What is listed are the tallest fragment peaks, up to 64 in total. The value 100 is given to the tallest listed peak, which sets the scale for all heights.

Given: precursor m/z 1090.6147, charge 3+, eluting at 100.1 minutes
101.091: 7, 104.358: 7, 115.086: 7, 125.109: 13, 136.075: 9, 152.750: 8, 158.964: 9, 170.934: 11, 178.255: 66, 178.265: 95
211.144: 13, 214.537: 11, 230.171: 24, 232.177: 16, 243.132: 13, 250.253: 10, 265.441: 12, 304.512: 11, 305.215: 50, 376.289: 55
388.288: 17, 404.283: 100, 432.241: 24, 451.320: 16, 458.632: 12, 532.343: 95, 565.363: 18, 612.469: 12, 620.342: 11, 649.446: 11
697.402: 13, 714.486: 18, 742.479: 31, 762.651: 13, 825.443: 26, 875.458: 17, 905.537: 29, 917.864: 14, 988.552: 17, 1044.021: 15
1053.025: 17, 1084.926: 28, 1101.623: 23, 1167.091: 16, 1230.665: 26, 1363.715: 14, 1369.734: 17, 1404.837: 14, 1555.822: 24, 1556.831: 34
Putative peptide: (tmtpro)-VQPIYGGTNEIMK(tmtpro)ELIARQIVSDS
Confidence: highly likely
PTMs: a TMTpro tag on the N-terminus and a TMTpro tag on K13 | Calculated mass: 3268.7986 Da | Error: +7.2 ppm | Explained intensity: 45% | Bond coverage: 9 of 23 | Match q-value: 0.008 | Source protein: Long-chain specific acyl-CoA dehydrogenase, mitochondrial (Acadl, P51174) | Organism: Mus musculus | Measured neutral mass: 3268.822 Da | Order taken from the database: P3-I4, G6-E10, I11-K13, A17-S24
Marked peaks:
imm(Y)	136.075
cleaved tag	305.215
a1	376.289
b1	404.283
b2	532.343
a4	714.486
b4	742.479
y8	875.458
b5	905.537
y9	988.552
precursor-NH3 3+	1084.926
y10	1101.623
y11	1230.665
b10	1363.715
y22 2+	1369.734

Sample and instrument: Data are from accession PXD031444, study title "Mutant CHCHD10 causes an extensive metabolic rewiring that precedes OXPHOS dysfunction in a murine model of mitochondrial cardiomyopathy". Organism: Mus musculus. The sample: material: heart. The proteins underwent trypsin digestion. Which instrument and fragmentation? Orbitrap Fusion Lumos and HCD.